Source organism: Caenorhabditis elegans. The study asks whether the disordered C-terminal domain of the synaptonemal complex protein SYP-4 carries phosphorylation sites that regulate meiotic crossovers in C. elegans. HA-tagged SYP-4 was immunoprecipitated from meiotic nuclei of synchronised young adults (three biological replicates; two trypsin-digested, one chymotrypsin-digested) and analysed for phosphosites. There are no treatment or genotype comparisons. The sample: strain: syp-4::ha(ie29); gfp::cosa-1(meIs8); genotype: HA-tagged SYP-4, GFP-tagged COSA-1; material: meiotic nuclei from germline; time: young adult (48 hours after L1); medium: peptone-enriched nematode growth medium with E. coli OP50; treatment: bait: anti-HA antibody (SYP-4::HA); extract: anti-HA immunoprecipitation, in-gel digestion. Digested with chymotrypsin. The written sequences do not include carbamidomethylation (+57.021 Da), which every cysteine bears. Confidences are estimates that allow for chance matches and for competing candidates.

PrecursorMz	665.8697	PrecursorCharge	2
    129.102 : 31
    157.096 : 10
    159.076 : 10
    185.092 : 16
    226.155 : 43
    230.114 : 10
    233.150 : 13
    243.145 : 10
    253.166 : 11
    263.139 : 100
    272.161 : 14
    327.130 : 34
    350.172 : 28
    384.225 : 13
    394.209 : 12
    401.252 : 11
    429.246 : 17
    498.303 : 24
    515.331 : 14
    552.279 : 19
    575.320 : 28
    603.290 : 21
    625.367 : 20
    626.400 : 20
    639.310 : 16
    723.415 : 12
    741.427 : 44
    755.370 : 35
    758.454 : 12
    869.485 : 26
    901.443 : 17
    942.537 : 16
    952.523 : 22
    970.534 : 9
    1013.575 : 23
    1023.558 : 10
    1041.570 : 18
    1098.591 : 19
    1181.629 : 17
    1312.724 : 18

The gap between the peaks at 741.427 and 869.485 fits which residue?
Observed 128.058, residue mass 128.059, matched to glutamine (Q).

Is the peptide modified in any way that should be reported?
No, none to report.

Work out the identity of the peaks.
230.114: int(TAG) | 233.150: y2 | 253.166: b2-NH3 | 272.161: y3-H2O | 498.303: b4 | 626.400: b5 | 723.415: b6-H2O | 741.427: b6 | 869.485: b7 | 942.537: a8 | 952.523: b8-H2O | 970.534: b8 | 1013.575: a9 | 1023.558: b9-H2O | 1041.570: b9 | 1098.591: b10 | 1181.629: b11-H2O

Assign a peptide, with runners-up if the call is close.
LRDIKDQTAGTL
Est. probability: 0.99

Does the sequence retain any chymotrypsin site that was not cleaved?
Count: 1. Location: after L1.

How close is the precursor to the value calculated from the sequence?
m/z calculated: 665.8699. Resulting error: -0.3 ppm.

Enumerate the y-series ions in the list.
y2.